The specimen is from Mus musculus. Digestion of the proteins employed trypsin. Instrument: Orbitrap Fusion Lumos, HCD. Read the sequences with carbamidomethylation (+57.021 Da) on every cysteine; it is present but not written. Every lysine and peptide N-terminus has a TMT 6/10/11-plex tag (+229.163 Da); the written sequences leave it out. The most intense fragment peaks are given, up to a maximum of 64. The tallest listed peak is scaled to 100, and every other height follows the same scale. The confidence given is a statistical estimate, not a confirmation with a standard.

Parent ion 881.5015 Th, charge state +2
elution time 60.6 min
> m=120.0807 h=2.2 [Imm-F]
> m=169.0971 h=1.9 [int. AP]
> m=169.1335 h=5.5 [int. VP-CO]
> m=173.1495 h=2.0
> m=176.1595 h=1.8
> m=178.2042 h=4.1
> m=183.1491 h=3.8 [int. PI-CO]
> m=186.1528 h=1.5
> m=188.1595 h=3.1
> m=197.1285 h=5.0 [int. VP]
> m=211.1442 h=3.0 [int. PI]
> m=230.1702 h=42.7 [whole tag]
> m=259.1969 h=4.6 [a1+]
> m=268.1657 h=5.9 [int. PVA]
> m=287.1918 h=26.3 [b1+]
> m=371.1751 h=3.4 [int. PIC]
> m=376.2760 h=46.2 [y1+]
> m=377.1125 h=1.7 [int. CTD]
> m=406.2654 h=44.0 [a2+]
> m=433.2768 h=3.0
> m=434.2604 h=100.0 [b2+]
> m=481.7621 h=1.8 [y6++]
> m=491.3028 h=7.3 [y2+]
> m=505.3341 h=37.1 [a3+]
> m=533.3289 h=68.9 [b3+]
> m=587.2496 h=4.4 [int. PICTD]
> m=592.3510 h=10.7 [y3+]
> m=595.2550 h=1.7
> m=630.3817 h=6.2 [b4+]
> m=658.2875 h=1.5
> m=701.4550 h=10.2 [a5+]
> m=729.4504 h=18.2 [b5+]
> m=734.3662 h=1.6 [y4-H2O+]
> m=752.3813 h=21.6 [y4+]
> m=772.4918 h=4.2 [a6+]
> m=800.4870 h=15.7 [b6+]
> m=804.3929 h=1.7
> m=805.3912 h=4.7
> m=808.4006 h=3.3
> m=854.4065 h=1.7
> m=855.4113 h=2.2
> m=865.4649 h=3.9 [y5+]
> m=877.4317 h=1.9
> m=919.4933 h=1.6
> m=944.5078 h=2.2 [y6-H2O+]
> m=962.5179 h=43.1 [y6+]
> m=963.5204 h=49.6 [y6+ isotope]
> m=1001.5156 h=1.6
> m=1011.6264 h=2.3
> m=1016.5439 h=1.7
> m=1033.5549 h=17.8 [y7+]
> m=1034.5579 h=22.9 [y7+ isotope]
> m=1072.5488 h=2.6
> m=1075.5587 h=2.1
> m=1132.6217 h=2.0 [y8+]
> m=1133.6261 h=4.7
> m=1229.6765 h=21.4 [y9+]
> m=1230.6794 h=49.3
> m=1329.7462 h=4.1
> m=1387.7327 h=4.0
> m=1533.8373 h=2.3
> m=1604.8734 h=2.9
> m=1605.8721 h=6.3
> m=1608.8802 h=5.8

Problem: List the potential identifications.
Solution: GFVPVAPICTDK
Est. probability: 99%

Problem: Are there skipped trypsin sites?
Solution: The peptide contains none.

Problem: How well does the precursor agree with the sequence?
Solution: Theoretical m/z = 881.5023, thus error = -0.9 ppm.

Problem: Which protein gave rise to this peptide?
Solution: Putative protein-lysine deacylase ABHD14B (Abhd14b, Q8VCR7), residues 130 to 141.

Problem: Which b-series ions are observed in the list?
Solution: b1, b2, b3, b4, b5 and b6.